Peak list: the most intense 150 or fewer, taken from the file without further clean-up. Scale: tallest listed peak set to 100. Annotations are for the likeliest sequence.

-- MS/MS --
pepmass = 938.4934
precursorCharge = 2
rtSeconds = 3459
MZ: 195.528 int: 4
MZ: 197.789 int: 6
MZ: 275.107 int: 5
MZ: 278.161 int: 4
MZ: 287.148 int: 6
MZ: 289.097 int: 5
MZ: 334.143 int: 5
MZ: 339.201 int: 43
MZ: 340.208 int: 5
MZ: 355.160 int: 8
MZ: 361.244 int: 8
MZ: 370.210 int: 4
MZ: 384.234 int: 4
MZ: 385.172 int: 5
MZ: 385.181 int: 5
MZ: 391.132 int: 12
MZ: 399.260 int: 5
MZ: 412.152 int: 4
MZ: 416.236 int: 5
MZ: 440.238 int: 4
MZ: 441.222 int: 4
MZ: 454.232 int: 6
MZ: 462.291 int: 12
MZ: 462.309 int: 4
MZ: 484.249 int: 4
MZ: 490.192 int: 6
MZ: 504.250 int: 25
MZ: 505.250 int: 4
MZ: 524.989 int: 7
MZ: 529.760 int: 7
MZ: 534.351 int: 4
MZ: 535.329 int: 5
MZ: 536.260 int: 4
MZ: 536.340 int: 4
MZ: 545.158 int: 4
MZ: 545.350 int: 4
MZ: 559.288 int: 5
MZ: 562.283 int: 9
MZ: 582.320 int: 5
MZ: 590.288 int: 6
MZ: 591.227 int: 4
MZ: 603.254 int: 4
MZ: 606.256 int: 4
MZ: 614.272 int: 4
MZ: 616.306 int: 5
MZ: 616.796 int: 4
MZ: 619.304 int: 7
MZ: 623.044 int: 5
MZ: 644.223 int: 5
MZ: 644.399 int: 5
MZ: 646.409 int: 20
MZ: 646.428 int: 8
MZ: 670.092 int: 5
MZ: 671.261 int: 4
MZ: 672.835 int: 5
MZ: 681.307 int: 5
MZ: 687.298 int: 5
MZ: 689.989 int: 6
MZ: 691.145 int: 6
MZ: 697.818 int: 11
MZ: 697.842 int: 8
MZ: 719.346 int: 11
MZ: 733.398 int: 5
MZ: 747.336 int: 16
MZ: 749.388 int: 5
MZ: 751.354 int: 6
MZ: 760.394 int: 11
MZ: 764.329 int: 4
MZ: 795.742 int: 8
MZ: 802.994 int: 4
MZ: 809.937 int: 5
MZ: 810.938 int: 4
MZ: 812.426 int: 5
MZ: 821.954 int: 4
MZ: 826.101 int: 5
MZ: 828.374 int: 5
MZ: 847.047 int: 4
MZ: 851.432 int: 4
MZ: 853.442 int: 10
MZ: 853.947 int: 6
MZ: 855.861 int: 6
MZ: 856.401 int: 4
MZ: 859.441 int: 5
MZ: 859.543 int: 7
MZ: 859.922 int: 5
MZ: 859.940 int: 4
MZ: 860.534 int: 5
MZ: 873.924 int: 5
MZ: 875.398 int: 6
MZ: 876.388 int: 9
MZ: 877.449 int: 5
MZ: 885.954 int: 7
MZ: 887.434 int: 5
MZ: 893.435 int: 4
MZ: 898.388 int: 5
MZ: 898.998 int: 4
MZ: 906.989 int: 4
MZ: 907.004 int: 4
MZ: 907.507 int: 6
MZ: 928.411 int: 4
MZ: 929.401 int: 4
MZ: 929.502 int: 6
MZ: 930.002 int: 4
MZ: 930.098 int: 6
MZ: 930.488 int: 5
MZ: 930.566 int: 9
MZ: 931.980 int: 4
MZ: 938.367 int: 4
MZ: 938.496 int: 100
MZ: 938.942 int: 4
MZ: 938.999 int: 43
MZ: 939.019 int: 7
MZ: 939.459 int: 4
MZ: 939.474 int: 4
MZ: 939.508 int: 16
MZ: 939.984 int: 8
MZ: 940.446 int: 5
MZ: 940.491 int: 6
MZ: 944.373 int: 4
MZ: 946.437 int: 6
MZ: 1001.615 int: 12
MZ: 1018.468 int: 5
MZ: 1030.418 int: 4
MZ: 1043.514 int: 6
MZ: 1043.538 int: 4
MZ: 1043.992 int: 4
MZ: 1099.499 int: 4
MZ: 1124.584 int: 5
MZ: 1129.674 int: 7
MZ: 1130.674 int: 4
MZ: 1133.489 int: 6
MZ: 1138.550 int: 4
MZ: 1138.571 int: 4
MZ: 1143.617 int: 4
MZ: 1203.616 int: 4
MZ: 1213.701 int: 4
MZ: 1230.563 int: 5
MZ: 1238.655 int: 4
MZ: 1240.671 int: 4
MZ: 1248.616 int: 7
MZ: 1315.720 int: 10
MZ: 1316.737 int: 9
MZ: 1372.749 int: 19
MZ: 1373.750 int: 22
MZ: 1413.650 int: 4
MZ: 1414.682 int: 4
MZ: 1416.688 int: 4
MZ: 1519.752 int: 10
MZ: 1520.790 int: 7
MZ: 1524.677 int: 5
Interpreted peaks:
| m/z | ion |
|---|---|
| 361.244 | y3 |
| 462.291 | y4 |
| 646.409 | y6 |
| 859.543 | y8 |
| 930.566 | y9 |
| 1001.615 | y10 |
| 1129.674 | y11 |
| 1315.720 | y13 |
| 1372.749 | y14 |
| 1519.752 | y15 |
| 760.394 | y15^2+ |
| 809.937 | y16^2+ |
| 853.442 | y17^2+ |
| 504.250 | b4 |
| 747.336 | b7 |
| 875.398 | b8 |
| 946.437 | b9 |
| 1230.563 | b12 |
| 1414.682 | b14 |
| 1240.671 | y12-H2O |
| 339.201 | b3-H2O |
| 928.411 | b9-H2O |
| 929.401 | b9-NH3 |
| 719.346 | a7 |
| 929.502 | precursor-H2O^2+ |
| 938.496 | precursor^2+ |
| 334.143 | int(SVM[Oxidation]) |
| 385.181 | int(QAAN) |
| 391.132 | int(M[Oxidation]GGE) |
| 399.260 | int(LATI) |
| 340.208 | b3-H2O isotope |
| 505.250 | b4 isotope |
| 853.947 | y17^2+ isotope |
| 930.002 | precursor-H2O^2+ isotope |
| 938.999 | precursor^2+ isotope |
| 1130.674 | y11 isotope |
| 1373.750 | y14 isotope |
ID: [Carbamidomethyl]-ISVM[Oxidation]GGEQAANVLATITK
Estimated confidence: very likely
Elemental formula: C79H138N22O28S; Calculated mass: 1874.9772 Da; Mass error: -2.6 ppm; Bond coverage: 12 of 17; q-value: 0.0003; Protein match: Methylcrotonoyl-CoA carboxylase beta chain, mitochondrial (MCCC2, Q9HCC0); Species: Homo sapiens; Residues whose order the peaks leave open: G6-E7, N11-V12, L13-A14, I16-K18

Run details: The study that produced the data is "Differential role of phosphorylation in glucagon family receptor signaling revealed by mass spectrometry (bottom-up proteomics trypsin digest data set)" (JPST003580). The sample was obtained from Homo sapiens. Experimental condition: strain: FreeStyle 293-F; material: cells; treatment: glucagon (1-29); dose: 1 µM; time: 10 min. Proteins were proteolysed with trypsin.